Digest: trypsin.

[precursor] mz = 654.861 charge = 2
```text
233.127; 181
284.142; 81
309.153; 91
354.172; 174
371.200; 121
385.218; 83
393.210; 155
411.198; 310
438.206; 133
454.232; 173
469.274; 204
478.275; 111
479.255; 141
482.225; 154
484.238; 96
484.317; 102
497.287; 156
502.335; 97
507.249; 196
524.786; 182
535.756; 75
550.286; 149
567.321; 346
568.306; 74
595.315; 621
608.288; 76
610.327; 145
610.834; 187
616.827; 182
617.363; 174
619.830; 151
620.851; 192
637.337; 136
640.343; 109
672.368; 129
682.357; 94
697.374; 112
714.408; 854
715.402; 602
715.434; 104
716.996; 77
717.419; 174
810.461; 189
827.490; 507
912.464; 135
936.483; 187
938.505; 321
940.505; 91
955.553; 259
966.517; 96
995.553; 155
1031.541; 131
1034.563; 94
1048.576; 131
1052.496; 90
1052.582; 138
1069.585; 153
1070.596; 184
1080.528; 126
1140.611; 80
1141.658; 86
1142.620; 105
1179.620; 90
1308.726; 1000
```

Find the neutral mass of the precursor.
The neutral mass is 1307.707 Da, from (m/z − 1.00728) × 2.

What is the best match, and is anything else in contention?
APANQIPDKLNK - confident

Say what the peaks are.
354.172: b4, 411.198: internal-PANQ, 469.274: y8-H2O++, 478.275: y8++, 482.225: b5, 484.317: y4-H2O, 502.335: y4, 524.786: b10++, 567.321: a6, 568.306: internal-PDKLN, 595.315: b6, 610.327: y11-H2O++, 610.834: y11-NH3++, 617.363: y5, 697.374: y6-NH3, 714.408: y6, 810.461: y7-NH3, 827.490: y7, 938.505: y8-NH3, 955.553: y8, 1031.541: b10-NH3, 1048.576: b10, 1052.582: y9-NH3, 1069.585: y9, 1070.596: y9 13C, 1140.611: y10

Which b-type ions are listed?
b4, b5, b6 and b10.

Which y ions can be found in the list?
y4, y5, y6, y7, y8, y9 and y10.

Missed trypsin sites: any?
It contains 1, located after K9.